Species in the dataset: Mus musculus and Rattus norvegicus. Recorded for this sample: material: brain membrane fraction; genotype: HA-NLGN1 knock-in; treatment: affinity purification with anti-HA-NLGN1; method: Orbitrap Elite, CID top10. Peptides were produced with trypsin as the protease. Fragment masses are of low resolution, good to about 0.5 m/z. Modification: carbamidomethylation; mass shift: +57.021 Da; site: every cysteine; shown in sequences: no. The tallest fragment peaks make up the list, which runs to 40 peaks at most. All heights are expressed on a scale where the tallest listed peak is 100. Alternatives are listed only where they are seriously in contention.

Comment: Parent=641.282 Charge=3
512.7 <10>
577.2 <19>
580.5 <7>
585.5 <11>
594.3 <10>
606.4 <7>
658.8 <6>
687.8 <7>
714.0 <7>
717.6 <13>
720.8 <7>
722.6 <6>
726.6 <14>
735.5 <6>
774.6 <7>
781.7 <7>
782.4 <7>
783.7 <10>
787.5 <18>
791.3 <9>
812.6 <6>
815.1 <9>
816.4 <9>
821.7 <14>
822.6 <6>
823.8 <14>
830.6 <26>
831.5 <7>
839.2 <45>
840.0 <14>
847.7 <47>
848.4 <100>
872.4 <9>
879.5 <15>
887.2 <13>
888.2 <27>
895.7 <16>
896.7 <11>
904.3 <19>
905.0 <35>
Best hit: ILNEMRDQYEQMAEK + an aluminium ion in place of three protons (+23.958 Da) (site open) [probable]
Fragment annotation: y5 606.4, y6 735.5, y12^2 791.3, y13^2 848.4, y14^2 905.0, b8^2 512.7, b9^2 594.3, b10^2 658.8, b13^2 823.8